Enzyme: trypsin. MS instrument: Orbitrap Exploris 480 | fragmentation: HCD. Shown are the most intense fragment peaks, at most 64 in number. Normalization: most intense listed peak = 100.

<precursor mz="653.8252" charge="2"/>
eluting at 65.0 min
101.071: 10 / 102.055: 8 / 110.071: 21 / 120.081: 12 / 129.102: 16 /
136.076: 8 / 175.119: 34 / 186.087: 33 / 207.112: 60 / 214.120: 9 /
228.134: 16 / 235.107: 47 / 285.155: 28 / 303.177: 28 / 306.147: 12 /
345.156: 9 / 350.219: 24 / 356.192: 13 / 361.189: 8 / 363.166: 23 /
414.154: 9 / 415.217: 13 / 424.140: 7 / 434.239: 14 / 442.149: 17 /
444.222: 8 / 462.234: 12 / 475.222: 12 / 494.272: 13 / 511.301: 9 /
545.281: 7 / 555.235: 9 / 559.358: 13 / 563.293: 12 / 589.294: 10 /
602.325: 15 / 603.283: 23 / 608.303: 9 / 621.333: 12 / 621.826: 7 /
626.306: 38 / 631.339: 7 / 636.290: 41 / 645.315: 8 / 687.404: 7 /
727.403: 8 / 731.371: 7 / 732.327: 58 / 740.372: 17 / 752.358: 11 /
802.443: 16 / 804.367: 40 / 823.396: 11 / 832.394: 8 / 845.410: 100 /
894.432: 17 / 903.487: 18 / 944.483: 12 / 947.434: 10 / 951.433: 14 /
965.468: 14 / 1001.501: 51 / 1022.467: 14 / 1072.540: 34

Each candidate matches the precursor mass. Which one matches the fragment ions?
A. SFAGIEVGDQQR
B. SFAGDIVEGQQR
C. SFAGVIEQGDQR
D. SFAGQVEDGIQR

SFAGVIEQGDQR, option C. Match counts for b and y ions: 9 for A, 8 for B, 13 for C and 8 for D.

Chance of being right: 99%
Explained peaks: 101.071 [immonium Q]; 102.055 [immonium E]; 120.081 [immonium F]; 175.119 [y1]; 186.087 [internal QG]; 207.112 [a2]; 228.134 [internal AGV]; 235.107 [b2]; 303.177 [y2]; 306.147 [b3]; 345.156 [b4-H2O]; 363.166 [b4]; 434.239 [a5]; 444.222 [b5-H2O]; 462.234 [b5]; 475.222 [y4]; 603.283 [y5]; 645.315 [p-NH3++]; 732.327 [y6]; 845.410 [y7]; 944.483 [y8]; 1001.501 [y9]; 1072.540 [y10]